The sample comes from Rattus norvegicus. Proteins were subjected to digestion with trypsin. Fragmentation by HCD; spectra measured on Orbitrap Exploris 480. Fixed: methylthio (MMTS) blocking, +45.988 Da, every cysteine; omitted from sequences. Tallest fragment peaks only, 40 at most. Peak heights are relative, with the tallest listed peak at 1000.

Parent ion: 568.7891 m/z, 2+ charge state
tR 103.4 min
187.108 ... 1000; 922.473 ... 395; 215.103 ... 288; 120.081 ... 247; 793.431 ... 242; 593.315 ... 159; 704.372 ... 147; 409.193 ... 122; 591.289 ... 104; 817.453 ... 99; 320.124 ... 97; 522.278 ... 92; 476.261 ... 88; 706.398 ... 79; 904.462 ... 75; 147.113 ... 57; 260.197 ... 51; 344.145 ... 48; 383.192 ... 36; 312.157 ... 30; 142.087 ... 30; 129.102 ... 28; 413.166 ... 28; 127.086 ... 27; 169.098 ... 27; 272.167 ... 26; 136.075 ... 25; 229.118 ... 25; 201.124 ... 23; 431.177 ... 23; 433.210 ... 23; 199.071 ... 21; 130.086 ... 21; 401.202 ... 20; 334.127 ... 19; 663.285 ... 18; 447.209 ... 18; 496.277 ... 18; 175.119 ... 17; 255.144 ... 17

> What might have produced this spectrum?
DVESLALCLK
Confidence: very high, 99%

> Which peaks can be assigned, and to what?
y1-H2O 129.10
y1-NH3 130.09
y1 147.11
a2 187.11
internal SL 201.12
b2 215.10
internal VE 229.12
y2 260.20
internal ALC 334.13
b3 344.15
internal ESLA 401.20
y3 409.19
b4-H2O 413.17
b4 431.18
internal LALC 447.21
y4 522.28
y5 593.32
y6 706.40
y7 793.43
y8-H2O 904.46
y8 922.47

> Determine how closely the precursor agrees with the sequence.
The computed m/z is 568.7881; the error is therefore +1.7 ppm.

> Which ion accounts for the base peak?
The ion a2 gives the peak at m/z 187.108; it corresponds to the first 2 residues (DV), charge 1+, minus CO.